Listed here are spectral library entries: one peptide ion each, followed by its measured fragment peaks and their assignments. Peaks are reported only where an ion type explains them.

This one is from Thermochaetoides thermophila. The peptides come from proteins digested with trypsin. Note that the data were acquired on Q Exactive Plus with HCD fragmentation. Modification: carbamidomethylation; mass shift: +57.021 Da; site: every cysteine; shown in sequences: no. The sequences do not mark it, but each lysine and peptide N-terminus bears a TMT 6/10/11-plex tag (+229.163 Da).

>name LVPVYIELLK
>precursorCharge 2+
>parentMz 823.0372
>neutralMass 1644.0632
m/e	norm. int.	Annotation
169.133	0.02	internal-VP-CO
197.128	0.03	internal-VP
230.170	0.25	tag ion
315.258	0.15	a1+
343.253	0.64	b1+
360.191	0.05	internal-PVY
376.275	0.23	y1+
406.196	0.02	internal-YIE
414.327	0.16	a2+
442.321	0.89	b2+
473.275	0.03	internal-PVYI
489.358	0.14	y2+
539.373	0.02	b3+
602.320	0.06	internal-PVYIE
602.442	0.15	y3+
610.447	0.03	a4+
638.443	0.09	b4+
651.914	0.01	y9++
713.471	0.02	y4-H2O+
715.401	0.07	internal-PVYIEL
731.485	0.17	y4+
773.513	0.02	a5+
801.506	0.10	b5+
814.033	0.02	precursor-H2O++
844.569	0.13	y5+
914.590	0.07	b6+
1007.632	0.18	y6+
1015.636	0.01	a7+
1043.633	0.10	b7+
1106.700	0.05	y7+
1156.716	0.07	b8+
1185.743	0.02	y8-H2O+
1203.752	1.00	y8+
1269.800	0.05	b9+
1302.821	0.15	y9+
Confidence: 99%

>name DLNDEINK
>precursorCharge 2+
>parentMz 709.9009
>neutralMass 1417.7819
m/e	norm. int.	Annotation
230.170	1.00	tag ion
317.201	0.06	a1+
345.196	0.38	b1+
376.275	0.49	y1+
430.284	0.07	a2+
458.280	0.14	b2+
473.293	0.06	y2-NH3+
490.318	0.34	y2+
572.323	0.15	b3+
603.402	0.22	y3+
687.348	0.65	b4+
701.386	0.50	precursor-NH3++
732.444	0.51	y4+
788.400	0.06	a5+
816.392	0.41	b5+
847.472	0.15	y5+
901.480	0.08	a6+
929.478	0.22	b6+
944.493	0.04	y6-NH3+
961.513	0.20	y6+
1015.522	0.05	a7+
1043.520	0.14	b7+
1044.514	0.18	b7+ 13C
1074.597	0.24	y7+
Confidence: 90%

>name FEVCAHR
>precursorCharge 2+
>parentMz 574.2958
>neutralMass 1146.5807
m/e	norm. int.	Annotation
110.071	0.45	H immonium
112.087	0.05	R-NH3 immonium
157.108	0.05	y1-H2O+
158.092	0.11	y1-NH3+
175.118	1.00	y1+
230.170	0.77	tag ion
295.150	0.13	y2-NH3+
312.177	0.08	y2+
349.243	0.10	a1+
366.188	0.05	y3-NH3+
377.237	0.14	b1+
383.214	0.08	y3+
478.285	0.06	a2+
487.241	0.08	b6++
506.280	0.34	b2+
526.216	0.04	y4-NH3+
543.246	0.07	y4+
565.778	0.50	precursor-NH3++
577.353	0.07	a3+
605.349	0.23	b3+
625.285	0.03	y5-NH3+
642.312	0.31	y5+
737.385	0.14	a4+
754.331	0.03	y6-NH3+
765.379	0.58	b4+
771.356	0.30	y6+
808.421	0.18	a5+
836.417	0.78	b5+
945.478	0.21	a6+
973.476	0.31	b6+
Confidence: 99%

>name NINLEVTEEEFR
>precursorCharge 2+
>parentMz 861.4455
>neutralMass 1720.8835
m/e	norm. int.	Annotation
120.080	0.23	F immonium
158.092	0.08	y1-NH3+
175.118	0.42	y1+
230.170	1.00	tag ion
305.161	0.11	y2-NH3+
316.217	0.09	a1+
322.186	0.46	y2+
344.212	0.47	b1+
429.302	0.13	a2+
451.228	0.10	y3+
457.297	0.20	b2+
571.339	0.28	b3+
580.269	0.17	y4+
656.425	0.06	a4+
684.425	0.17	b4+
810.362	0.08	y6+
813.466	0.46	b5+
852.443	0.16	precursor-H2O++
852.938	0.43	precursor-NH3++
909.425	0.15	y7+
912.532	0.22	b6+
1013.577	0.08	b7+
1038.473	0.18	y8+
1124.606	0.06	b8-H2O+
1142.624	0.11	b8+
1151.545	0.13	y9+
1265.600	0.22	y10+
1271.664	0.13	b9+
1378.678	0.18	y11+
1400.704	0.16	b10+
Confidence: 99%

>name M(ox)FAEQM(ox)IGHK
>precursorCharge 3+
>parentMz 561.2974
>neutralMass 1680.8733
m/e	norm. int.	Annotation
102.055	0.03	E immonium
110.071	0.12	H immonium
120.081	0.05	F immonium
230.170	0.27	tag ion
257.171	0.32	y2++
285.681	0.23	y3++
342.223	0.11	y4++
376.275	0.52	y1+
377.204	0.03	b1+
383.742	0.05	y5-CH4SO++
415.741	0.04	y5++
460.275	0.04	b2-CH4SO+
471.259	0.04	y6-NH3++
513.334	0.43	y2+
524.273	0.09	b2+
531.315	0.20	b3-CH4SO+
535.285	0.03	y7-H2O++
539.965	0.82	precursor-CH4SO+++
570.355	1.00	y3+
595.310	0.20	b3+
683.440	0.27	y4+
696.358	0.03	a4+
724.354	0.25	b4+
766.477	0.08	y5-CH4SO+
788.414	0.23	b5-CH4SO+
830.475	0.03	y5+
852.412	0.24	b5+
935.450	0.15	b6-CH4SO+
999.447	0.08	b6+
1048.533	0.04	b7-CH4SO+
1105.554	0.05	b8-CH4SO+
Confidence: 99%